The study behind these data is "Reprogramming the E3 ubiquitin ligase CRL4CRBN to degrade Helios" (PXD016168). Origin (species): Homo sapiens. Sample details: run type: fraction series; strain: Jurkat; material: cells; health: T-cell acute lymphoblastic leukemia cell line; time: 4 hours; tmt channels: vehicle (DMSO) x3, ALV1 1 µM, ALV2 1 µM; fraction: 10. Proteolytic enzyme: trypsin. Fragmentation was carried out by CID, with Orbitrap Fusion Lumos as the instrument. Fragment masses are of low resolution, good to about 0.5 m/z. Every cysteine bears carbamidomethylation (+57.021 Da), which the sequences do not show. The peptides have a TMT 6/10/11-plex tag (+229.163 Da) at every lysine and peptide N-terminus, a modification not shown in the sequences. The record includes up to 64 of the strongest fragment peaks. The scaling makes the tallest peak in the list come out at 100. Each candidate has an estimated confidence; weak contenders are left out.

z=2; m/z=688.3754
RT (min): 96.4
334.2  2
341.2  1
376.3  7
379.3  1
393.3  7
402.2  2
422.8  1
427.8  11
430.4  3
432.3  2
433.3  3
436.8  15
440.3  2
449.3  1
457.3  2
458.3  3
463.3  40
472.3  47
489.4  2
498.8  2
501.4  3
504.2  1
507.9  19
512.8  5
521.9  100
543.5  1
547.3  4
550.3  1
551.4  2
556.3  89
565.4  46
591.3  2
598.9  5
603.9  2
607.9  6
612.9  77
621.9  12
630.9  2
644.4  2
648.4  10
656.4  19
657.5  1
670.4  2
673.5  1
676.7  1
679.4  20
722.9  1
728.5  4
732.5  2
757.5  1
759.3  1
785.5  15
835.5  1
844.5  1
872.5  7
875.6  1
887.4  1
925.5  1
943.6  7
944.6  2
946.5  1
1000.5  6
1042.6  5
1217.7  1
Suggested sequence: SIAFHSAVSLD (confident, 99%)
Elemental formula: C59[13C]4H99N14[15N]O19; Monoisotopic mass: 1374.7346 Da; Intensity explained: 81%; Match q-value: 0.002; Protein: Serine-threonine kinase receptor-associated protein (STRAP, Q9Y3F4); Position in protein: 205-215; Taxon: Homo sapiens; Precursor neutral mass: 1374.736 Da; Cleavage: one end was not made by the enzyme; Residues the ladder does not order: S1-I2
Assignments:
* 334.2 = y3
* 393.3 = b5(2+)
* 427.8 = b6-H2O(2+)
* 430.4 = b2
* 433.3 = y4
* 436.8 = b6(2+)
* 463.3 = b7-H2O(2+)
* 472.3 = b7(2+)
* 501.4 = b3
* 521.9 = b8(2+)
* 556.3 = b9-H2O(2+)
* 565.4 = b9(2+)
* 612.9 = b10-H2O(2+)
* 621.9 = b10(2+)
* 648.4 = b4
* 679.4 = p-H2O(2+)
* 728.5 = y7
* 785.5 = b5
* 872.5 = b6
* 943.6 = b7
* 944.6 = b7+i
* 1042.6 = b8